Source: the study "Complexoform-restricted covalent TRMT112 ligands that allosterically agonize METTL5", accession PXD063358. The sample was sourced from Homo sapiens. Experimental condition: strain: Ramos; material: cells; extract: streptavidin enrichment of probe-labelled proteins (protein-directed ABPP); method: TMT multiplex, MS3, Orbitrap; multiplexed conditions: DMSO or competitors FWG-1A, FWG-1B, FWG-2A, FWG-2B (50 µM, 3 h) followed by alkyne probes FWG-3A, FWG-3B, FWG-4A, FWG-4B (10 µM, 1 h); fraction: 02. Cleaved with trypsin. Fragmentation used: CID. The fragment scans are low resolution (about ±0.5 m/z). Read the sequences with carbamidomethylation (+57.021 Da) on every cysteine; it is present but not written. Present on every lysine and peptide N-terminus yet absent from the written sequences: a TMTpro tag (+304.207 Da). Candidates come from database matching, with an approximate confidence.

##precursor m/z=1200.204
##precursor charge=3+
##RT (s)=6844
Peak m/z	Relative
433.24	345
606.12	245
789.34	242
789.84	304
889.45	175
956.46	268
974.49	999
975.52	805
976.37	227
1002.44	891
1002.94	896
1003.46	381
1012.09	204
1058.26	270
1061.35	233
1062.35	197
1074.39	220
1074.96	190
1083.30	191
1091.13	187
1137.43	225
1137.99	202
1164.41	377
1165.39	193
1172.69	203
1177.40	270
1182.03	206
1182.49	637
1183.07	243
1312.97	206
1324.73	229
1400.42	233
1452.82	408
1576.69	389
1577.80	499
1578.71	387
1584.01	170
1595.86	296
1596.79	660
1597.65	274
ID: QPGSTAQYDAGAGSPEAEPTDSDSPPSSSADASR selected as M+1 (40%); alternatively QPGSTAQ(+0.98)YDAGAGSPEAEPTDSDSPPSSSADASR (10%); alternatively Q(+0.98)PGSTAQYDAGAGSPEAEPTDSDSPPSSSADASR (5%)
Neutral mass: 3597.590 Da (M+1 peak)
Assigned peaks, assuming the first: 606.12 (y6); 1061.35 (y11); 1576.69 (y16); 1074.39 (y22(2+)); 1137.99 (y24(2+)); 433.24 (b1); 1137.43 (b8); 1595.86 (b14); 1452.82 (b27(2+)); 1577.80 (b14-H2O); 956.46 (b7-H2O or y10-H2O); 974.49 (y10 or b7); 1312.97 (y27(2+) or b24(2+)); 1062.35 (y11 iso1); 1578.71 (b14-H2O iso1)